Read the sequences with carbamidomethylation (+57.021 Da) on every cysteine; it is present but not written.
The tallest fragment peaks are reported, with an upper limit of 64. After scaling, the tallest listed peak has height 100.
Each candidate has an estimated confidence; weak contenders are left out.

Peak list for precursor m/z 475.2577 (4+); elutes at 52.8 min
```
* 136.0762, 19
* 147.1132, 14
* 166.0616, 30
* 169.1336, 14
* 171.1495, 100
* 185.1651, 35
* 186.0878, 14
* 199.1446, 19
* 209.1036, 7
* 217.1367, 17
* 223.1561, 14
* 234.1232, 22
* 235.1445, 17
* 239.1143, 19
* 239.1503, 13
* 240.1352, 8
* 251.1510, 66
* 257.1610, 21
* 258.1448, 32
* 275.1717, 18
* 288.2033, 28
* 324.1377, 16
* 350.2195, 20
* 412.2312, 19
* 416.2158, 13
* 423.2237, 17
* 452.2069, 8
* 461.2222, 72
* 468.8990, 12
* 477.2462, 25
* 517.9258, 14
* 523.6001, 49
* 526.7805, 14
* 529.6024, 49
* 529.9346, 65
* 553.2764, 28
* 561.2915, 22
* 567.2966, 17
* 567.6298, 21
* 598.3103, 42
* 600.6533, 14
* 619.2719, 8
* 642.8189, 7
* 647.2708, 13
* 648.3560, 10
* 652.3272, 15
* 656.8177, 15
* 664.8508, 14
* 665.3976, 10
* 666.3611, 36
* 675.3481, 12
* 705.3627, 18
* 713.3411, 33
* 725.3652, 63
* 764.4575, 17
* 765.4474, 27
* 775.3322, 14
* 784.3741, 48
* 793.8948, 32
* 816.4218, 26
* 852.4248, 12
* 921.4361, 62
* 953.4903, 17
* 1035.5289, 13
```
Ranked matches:
* VVIHTSNLIHADWHQK - 99%
Precursor error: +3.1 ppm; Matched intensity: 48%; Backbone bonds with an ion: 10 of 15; Protein match: Tyrosyl-DNA phosphodiesterase 1 (TDP1, Q9NUW8); Position in protein: 277-292; Protein's organism: Homo sapiens; Observed mass: 1897.002 Da; Residues whose order the peaks leave open: T5-I9
Peak annotations:
171.1495,a2
461.2222,y7 2+
529.9346,y13 3+ M+1
725.3652,y12 2+
921.4361,y7
529.6024,y13 3+
784.3741,y6
598.3103,y4
713.3411,y5
793.8948,y13 2+
258.1448,y2-NH3
257.1610,y2-H2O
567.6298,y14 3+ M+1
350.2195,int VIH
412.2312,y3
199.1446,b2
275.1717,y2
567.2966,y14 3+
147.1132,y1
416.2158,int TSNL
452.2069,int WHQ

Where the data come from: Species: Homo sapiens. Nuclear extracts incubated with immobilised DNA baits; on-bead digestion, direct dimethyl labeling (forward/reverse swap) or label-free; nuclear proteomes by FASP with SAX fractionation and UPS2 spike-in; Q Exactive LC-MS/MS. Recorded for this sample: treatment: SP1 motif DNA; method: label-free; digestion: trypsin and LysC. Digestion: trypsin. Ion dissociation was performed by HCD.